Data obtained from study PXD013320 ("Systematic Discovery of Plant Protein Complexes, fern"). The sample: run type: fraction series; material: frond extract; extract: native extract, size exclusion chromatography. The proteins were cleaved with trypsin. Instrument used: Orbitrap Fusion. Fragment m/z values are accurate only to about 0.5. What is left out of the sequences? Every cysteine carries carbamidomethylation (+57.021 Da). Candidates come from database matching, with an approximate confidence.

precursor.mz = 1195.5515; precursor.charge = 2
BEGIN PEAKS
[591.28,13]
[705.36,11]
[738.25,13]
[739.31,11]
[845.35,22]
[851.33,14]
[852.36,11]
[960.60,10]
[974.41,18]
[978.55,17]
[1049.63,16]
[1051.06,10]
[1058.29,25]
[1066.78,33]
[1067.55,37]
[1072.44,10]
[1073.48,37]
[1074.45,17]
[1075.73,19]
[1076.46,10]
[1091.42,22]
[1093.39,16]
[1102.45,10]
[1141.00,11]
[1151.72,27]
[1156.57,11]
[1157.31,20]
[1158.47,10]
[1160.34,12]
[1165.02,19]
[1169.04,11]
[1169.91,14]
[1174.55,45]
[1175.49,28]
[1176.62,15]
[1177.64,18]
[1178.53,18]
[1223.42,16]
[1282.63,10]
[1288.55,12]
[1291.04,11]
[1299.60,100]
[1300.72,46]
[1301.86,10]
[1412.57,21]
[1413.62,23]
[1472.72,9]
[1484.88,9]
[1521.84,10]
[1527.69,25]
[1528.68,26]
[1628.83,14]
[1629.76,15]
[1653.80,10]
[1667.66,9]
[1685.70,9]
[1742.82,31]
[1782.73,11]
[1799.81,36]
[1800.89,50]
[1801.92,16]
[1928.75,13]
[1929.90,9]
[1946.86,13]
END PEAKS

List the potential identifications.
AWWFGGGTDLTPSYLFEEDAK
Estimated confidence: very strong, 99%

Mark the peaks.
mz,ion
738.25,y6
851.33,y7
1299.60,y11
1412.57,y12
1527.69,y13
1628.83,y14
1685.70,y15
1742.82,y16
1799.81,y17
1946.86,y18
1066.78,y19^2+
705.36,b6
1091.42,b10
845.35,b8-18
1073.48,b10-18
1174.55,b11-18
591.28,y5 or b4
1074.45,b10-18 M+1
1175.49,b11-18 M+1
1300.72,y11 M+1
1413.62,y12 M+1
1528.68,y13 M+1
1629.76,y14 M+1

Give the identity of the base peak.
The ion y11 accounts for m/z 1299.60: the last 11 residues (TPSYLFEEDAK), charge 1+.

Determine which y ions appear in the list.
y6, y7, y11, y12, y13, y14, y15, y16, y17, y18 and y19.

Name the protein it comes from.
coproporphyrinogen oxidase (KP509_38G006300, A0A8T2Q2A6), residues 220 to 240.

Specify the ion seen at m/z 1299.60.
Identity of m/z 1299.60: y11 - the last 11 residues (TPSYLFEEDAK), charge 1+.